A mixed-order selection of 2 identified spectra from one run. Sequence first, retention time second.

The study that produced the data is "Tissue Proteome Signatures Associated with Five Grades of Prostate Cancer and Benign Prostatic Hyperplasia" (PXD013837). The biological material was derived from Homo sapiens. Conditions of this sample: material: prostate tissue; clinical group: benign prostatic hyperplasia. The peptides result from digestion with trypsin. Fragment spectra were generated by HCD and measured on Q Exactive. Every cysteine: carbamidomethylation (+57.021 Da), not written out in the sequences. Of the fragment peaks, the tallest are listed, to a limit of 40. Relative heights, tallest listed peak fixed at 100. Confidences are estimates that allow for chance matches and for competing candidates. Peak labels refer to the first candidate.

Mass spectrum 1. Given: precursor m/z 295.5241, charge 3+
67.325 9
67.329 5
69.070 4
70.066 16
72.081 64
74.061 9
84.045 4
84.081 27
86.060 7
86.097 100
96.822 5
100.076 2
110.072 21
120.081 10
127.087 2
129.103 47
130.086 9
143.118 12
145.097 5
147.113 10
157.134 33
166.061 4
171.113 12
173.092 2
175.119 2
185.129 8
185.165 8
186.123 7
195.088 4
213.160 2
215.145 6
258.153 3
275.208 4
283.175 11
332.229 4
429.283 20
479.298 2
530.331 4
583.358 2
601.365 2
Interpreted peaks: 70.07 -> imm P, 72.08 -> imm V, 74.06 -> y1++, 84.08 -> imm K-NH3, 86.10 -> imm L/I, 129.10 -> y1-H2O, 130.09 -> y1-NH3, 143.12 -> int. VA-CO, 145.10 -> int. AT-CO, 147.11 -> y1, 157.13 -> a2, 171.11 -> int. VA, 173.09 -> int. AT, 185.13 -> b2, 185.17 -> int. LV-CO, 186.12 -> int. GK, 213.16 -> int. LV, 215.15 -> y4++, 275.21 -> y2, 283.18 -> int. PGK, 332.23 -> y3, 429.28 -> y4, 530.33 -> y5, 583.36 -> y6-H2O, 601.37 -> y6
Putative peptide: ALVATPGKK (near certain, 99%)
RT (min): 19.0

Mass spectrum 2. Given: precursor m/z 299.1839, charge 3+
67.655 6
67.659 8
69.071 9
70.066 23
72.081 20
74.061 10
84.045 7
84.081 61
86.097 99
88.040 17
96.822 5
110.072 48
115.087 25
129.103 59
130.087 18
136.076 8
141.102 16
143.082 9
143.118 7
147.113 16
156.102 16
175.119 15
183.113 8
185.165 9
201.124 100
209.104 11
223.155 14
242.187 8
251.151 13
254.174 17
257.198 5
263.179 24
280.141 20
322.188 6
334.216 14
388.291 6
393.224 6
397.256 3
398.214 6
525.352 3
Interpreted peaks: 74.06 -> y1++, 84.08 -> imm K-NH3, 86.10 -> imm L/I, 88.04 -> a1, 110.07 -> imm H, 115.09 -> int. AA-CO, 129.10 -> y1-H2O, 130.09 -> y1-NH3, 143.08 -> int. AA, 147.11 -> y1, 201.12 -> a2, 209.10 -> int. AH, 223.16 -> int. HI-CO, 242.19 -> int. IK, 251.15 -> int. HI, 257.20 -> y2-H2O, 263.18 -> y4++, 280.14 -> int. AAH, 322.19 -> int. AHI, 334.22 -> y6++, 388.29 -> y3, 393.22 -> int. IAAH, 525.35 -> y4
Putative peptide: DIAAHIKK (very likely, 95%)
RT (min): 18.8